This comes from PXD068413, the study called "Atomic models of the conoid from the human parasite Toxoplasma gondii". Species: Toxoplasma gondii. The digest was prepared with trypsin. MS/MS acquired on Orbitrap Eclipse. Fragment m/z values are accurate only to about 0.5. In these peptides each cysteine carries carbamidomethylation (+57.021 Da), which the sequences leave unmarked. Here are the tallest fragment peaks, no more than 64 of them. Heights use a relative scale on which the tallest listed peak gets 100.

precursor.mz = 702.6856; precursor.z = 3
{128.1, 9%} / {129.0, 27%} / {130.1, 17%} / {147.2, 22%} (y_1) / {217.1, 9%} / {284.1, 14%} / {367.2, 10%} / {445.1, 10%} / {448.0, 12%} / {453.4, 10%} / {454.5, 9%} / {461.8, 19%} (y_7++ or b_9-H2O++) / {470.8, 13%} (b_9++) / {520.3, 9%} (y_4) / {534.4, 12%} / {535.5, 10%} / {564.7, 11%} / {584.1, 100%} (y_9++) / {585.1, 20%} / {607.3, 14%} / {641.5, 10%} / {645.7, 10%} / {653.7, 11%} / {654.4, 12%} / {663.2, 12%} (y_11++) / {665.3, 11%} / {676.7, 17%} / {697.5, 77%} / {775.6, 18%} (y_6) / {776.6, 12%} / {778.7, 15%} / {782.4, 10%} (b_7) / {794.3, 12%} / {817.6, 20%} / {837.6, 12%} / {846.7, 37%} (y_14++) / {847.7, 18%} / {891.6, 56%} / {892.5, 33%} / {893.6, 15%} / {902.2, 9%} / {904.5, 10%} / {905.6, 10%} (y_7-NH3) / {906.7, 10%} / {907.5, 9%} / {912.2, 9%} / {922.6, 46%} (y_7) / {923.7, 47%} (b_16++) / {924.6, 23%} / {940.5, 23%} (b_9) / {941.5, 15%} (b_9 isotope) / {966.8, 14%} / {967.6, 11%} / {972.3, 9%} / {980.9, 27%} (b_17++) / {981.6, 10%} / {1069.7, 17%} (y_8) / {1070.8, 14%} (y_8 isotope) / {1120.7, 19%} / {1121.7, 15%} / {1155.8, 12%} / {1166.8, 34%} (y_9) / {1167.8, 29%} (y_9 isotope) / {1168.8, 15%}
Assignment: NGDKHDDGTPFFVRPYIK
How sure: almost certain
Other candidates: none
Formula: C96H140N26O28
Calculated mass: 2105.0330 Da
Explained intensity: 41%
Backbone bonds with an ion: 9 of 17
From protein: Doublecortin domain-containing protein (TGME49_256030, A0A125YHL5)
Organism: Toxoplasma gondii
Residues the ladder does not order: N1-K4, H5-D7, G8-T9, V13-R14, P15-Y16